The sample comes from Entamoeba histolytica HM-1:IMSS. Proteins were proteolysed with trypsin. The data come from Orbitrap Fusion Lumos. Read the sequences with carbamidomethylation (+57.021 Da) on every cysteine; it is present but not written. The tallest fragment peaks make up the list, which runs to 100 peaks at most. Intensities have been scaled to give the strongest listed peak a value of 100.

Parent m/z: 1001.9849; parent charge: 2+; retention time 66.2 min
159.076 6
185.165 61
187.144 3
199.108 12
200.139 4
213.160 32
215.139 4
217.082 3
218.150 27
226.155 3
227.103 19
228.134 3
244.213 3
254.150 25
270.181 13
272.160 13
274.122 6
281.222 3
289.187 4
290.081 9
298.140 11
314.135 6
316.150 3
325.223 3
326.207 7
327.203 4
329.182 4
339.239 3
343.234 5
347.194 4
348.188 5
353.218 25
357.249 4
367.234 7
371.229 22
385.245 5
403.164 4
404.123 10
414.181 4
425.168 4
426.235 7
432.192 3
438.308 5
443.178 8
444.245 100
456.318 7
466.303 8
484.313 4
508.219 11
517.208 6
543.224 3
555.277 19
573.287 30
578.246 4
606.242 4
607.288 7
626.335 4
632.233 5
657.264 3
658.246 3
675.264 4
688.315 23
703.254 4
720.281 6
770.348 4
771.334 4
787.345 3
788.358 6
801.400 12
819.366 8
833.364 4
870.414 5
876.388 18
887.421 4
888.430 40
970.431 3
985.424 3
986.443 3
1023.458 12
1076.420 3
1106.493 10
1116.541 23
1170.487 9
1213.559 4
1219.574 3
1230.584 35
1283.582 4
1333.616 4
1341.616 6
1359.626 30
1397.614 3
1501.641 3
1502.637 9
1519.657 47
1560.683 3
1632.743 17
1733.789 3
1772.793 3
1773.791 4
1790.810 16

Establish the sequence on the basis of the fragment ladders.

A neutral mass of 2001.955 Da follows from the precursor at m/z 1001.9849 with charge 2+.

y-ion ladder, read starting at the C-terminus, from H2O plus a proton (19.018):
y2 218.150: +199.132 = a gap that may be A + K (this step gives no order)
y3 347.194: +129.044 = E
y4 444.245: +97.051 = P
y5 573.287: +129.042 = E
y6 688.315: +115.028 = D
y7 801.400: +113.085 = L/I
y8 888.430: +87.030 = S
y10 1116.541: +228.111 = a gap that may be D + L/I, or E + V, or M + P (this step gives no order)
y11 1230.584: +114.043 = N
y12 1359.626: +129.042 = E
y13 1519.657: +160.031 = C(+57.02)
y14 1632.743: +113.086 = L/I
y15 1733.789: +101.046 = T
y16 1790.810: +57.021 = G
Intact peptide (MH+) less the final y ion: 212.15 = a gap that may be L/I + V (this step gives no order)

b series, read from the N-terminus, starting from a proton (1.007):
b2 213.160: +212.153 = a gap that may be L/I + V (this step gives no order)
b3 270.181: +57.021 = G
b4 371.229: +101.048 = T
b5 484.313: +113.084 = L/I
b? 887.421: +403.108 = a gap, not read here

Sequence with mass gaps: (212.153 Da)GTLCEN(228.111 Da)SLDEPE(199.132 Da). Read L as L or I.

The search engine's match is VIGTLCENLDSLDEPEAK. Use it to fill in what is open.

VI weighs 212.152, for the gap of 212.153.
LD weighs 228.111, for the gap of 228.111.
AK weighs 199.132, for the gap of 199.132.
Its calculated mass is 2001.956 Da, and the precursor gives 2001.955.

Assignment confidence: 99%
Annotation:
- 159.076: internal GT
- 185.165: a2
- 187.144: internal TL-28
- 199.108: internal EP-28
- 200.139: y2-18
- 213.160: b2
- 215.139: internal TL
- 218.150: y2
- 227.103: internal EP
- 228.134: internal NL
- 254.150: internal IGT-18
- 270.181: b3
- 272.160: internal IGT
- 274.122: internal LC
- 290.081: internal CE
- 298.140: internal PEA
- 316.150: internal LDS
- 329.182: y3-18
- 343.234: a4
- 347.194: y3
- 353.218: b4-18
- 371.229: b4
- 385.245: internal IGTL
- 403.164: internal LCE
- 404.123: internal CEN
- 426.235: y4-18
- 432.192: internal GTLC
- 444.245: y4
- 456.318: a5
- 466.303: b5-18
- 484.313: b5
- 517.208: internal LCEN
- 555.277: y5-18
- 573.287: y5
- 607.288: y11-17(2+)
- 626.335: b6-18
- 688.315: y6
- 801.400: y7
- 887.421: b8
- 888.430: y8
- 1116.541: y10
- 1213.559: y11-17
- 1230.584: y11
- 1341.616: y12-18
- 1359.626: y12
- 1501.641: y13-18
- 1502.637: y13-17
- 1519.657: y13
- 1632.743: y14
- 1733.789: y15
- 1772.793: y16-18
- 1773.791: y16-17
- 1790.810: y16